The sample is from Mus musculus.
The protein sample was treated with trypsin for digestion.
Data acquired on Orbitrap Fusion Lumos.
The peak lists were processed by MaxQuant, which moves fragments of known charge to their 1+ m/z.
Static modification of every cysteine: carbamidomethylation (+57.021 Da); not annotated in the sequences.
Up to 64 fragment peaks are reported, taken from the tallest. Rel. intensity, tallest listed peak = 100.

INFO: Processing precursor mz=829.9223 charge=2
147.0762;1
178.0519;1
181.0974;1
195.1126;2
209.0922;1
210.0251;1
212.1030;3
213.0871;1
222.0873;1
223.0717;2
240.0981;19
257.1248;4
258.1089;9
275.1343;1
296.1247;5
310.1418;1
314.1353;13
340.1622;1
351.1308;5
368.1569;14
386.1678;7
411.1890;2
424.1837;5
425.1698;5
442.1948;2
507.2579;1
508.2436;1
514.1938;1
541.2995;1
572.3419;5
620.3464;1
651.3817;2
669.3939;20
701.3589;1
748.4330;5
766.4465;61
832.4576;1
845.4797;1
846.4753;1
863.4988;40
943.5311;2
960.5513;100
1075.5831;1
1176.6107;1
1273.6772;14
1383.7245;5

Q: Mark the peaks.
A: y5 at 572.3419, y6 at 669.3939, y7 at 766.4465, y8 at 863.4988, y9 at 960.5513, y10 at 1075.5831, y12 at 1273.6772, b2 at 258.1089, b3 at 386.1678, y6-H2O at 651.3817, y7-H2O at 748.4330, y8-NH3 at 846.4753, y9-NH3 at 943.5311, y13-H2O at 1383.7245, b2-H2O at 240.0981, b3-H2O at 368.1569, PP internal at 195.1126, DP internal at 213.0871, QQ internal at 257.1248, PTD-H2O internal at 296.1247, DPP internal at 310.1418, PTD internal at 314.1353, PTDP internal at 411.1890, QPTD internal at 442.1948, PPPTN internal at 507.2579, PTDPP internal at 508.2436

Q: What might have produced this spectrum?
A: {"EQQPTDPPPPPTNLK": "99%"}